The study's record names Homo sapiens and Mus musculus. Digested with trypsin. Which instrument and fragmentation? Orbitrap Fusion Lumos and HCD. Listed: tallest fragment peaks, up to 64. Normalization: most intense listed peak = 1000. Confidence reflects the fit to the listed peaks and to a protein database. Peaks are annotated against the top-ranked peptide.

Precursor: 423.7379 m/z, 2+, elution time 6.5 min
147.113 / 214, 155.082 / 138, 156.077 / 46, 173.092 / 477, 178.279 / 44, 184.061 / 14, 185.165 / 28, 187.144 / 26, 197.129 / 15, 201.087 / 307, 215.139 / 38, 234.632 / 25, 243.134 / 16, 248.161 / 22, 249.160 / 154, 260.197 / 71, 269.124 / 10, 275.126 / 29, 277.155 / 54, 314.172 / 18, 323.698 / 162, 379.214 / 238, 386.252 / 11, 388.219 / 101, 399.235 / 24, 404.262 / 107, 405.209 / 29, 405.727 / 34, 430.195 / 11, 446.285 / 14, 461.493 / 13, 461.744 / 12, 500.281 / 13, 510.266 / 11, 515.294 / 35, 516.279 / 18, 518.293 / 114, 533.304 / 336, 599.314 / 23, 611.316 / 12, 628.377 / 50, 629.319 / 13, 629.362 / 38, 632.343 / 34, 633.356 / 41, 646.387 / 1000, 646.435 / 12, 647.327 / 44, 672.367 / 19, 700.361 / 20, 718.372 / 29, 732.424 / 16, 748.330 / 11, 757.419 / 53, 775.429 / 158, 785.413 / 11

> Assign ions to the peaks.
mz,ion
147.113,y(1) +K
248.161,y(2) +T
404.262,y(3) +R
533.304,y(4) +E
646.387,y(5) +L
323.698,y(5)++
775.429,y(6) +E
388.219,y(6)++
201.087,b(2) +AE
314.172,b(3) +L
599.314,b(5) +ER
700.361,b(6) +T
386.252,y(3)-H2O
515.294,y(4)-H2O
516.279,y(4)-NH3
628.377,y(5)-H2O
629.362,y(5)-NH3
757.419,y(6)-H2O
379.214,y(6)-H2O++
173.092,a(2)
672.367,a(6)
215.139,EL-CO internal
243.134,EL internal
399.235,LER internal
500.281,LERT internal

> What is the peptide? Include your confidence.
  AELERTK, 0.99

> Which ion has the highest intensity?
m/z 646.387 is due to y(5), that is, the last 5 residues (LERTK), charge 1+.